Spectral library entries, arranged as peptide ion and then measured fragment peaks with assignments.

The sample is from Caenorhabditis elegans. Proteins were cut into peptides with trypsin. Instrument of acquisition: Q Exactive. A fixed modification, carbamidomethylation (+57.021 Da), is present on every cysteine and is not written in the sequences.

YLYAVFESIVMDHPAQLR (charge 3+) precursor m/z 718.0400
159.092 -- 3 / 175.118 -- 1 [y(1)] / 178.053 -- 5 / 183.149 -- 1 / 203.019 -- 5 / 207.112 -- 4
210.025 -- 100 / 234.992 -- 5 / 249.159 -- 10 [a(2)] / 277.154 -- 7 [b(2)] / 355.015 -- 8 / 364.150 -- 2 [int(FES)]
376.183 -- 1 / 400.708 -- 1 / 507.012 -- 4 / 533.778 -- 1 [y(9)++] / 566.046 -- 4 / 584.351 -- 6 [y(5)]
643.386 -- 1 / 646.334 -- 1 / 693.307 -- 2 / 721.407 -- 8 [y(6)] / 772.389 -- 5 / 798.374 -- 4
802.419 -- 1 / 821.424 -- 4 [y(14)++] / 836.436 -- 3 [y(7)] / 857.440 -- 3 / 872.429 -- 3 / 912.485 -- 3
938.973 -- 3 / 967.477 -- 5 [y(8)] / 1049.532 -- 1 / 1066.540 -- 5 [y(9)] / 1266.662 -- 1 [y(11)] / 1384.357 -- 1
2096.772 -- 1
Conf.: 90%

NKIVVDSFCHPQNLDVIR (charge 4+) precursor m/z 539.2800
175.119 -- 30 [y(1)] / 178.053 -- 19 / 185.165 -- 18 [int(IV-CO)] / 186.123 -- 41 / 197.128 -- 20 / 199.181 -- 33
209.092 -- 14 / 210.026 -- 46 / 213.160 -- 18 [int(IV)] / 215.138 -- 33 / 226.118 -- 20 [b(2)-NH3] / 243.147 -- 22 [b(2)]
276.018 -- 17 / 288.203 -- 16 [y(2)] / 295.164 -- 7 / 298.097 -- 23 [int(CH)] / 299.061 -- 36 / 301.059 -- 48
328.016 -- 8 / 340.153 -- 16 / 343.234 -- 37 / 356.229 -- 35 [b(3)] / 377.205 -- 6 / 381.191 -- 7
387.271 -- 45 [y(3)] / 400.229 -- 14 / 417.034 -- 20 / 438.266 -- 5 [b(4)-NH3] / 445.161 -- 4 / 455.297 -- 85 [b(4)]
469.260 -- 5 [y(8)-NH3++] / 478.271 -- 7 / 502.298 -- 68 [y(4)] / 505.104 -- 7 / 530.796 -- 6 / 536.268 -- 6
537.291 -- 7 [y(9)-H2O++] / 546.297 -- 13 [y(9)++] / 554.364 -- 17 [b(5)] / 563.293 -- 13 / 607.346 -- 40 / 615.379 -- 6 [y(5)]
618.302 -- 7 / 622.352 -- 5 / 626.317 -- 35 [y(10)++] / 647.223 -- 8 / 669.397 -- 5 [b(6)] / 699.848 -- 12 [y(11)++]
700.350 -- 13 [y(11)++ isotope] / 715.378 -- 22 / 720.427 -- 13 / 743.369 -- 32 [y(12)++] / 754.940 -- 11 / 761.371 -- 24 [b(13)-H2O++]
800.880 -- 49 [y(13)++] / 815.359 -- 23 / 835.460 -- 41 / 849.428 -- 14 / 863.508 -- 7 / 864.480 -- 49
936.428 -- 5 / 937.500 -- 13 [y(8)-NH3] / 954.534 -- 100 [y(8)] / 1091.574 -- 7
Conf.: 90%